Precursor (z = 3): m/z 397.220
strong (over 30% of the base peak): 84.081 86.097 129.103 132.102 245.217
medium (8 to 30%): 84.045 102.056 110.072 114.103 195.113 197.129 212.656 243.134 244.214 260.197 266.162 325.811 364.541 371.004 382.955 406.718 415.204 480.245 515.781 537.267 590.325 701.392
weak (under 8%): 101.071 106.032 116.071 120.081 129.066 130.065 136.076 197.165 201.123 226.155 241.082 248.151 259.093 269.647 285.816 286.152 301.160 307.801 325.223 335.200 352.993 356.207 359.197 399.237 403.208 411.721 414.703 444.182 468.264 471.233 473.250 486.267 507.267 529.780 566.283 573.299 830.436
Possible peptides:
#1 REISSKEEVL | very strong
Modified residues: none
Chemical formula: C50H88N14O19
Theoretical neutral mass: 1188.6350 Da
Share of listed intensity explained: 37%
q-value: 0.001
Stretches of unproven order: R1-E2
Ions assigned: y1 = 132.102, b2 = 286.152, b3 = 399.237, b4 = 486.267, b5 = 573.299, b6 = 701.392, b7 = 830.436, b8^2 = 480.245, b9^2 = 529.780, b4-H2O = 468.264, b7-H2O^2 = 406.718, b8-H2O^2 = 471.233, imm. E-H2O = 84.045, imm. K-NH3 = 84.081, imm. L/I = 86.097, imm. E = 102.056

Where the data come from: In terms of species, the sample is from Homo sapiens. Experimental condition: strain: HAP1; material: cultured cells; extract: HLA class I immunopeptides (W6/32 immunoprecipitation). A protease was not used on the sample before the peptides were measured. MS instrument: Q Exactive HF | fragmentation: HCD.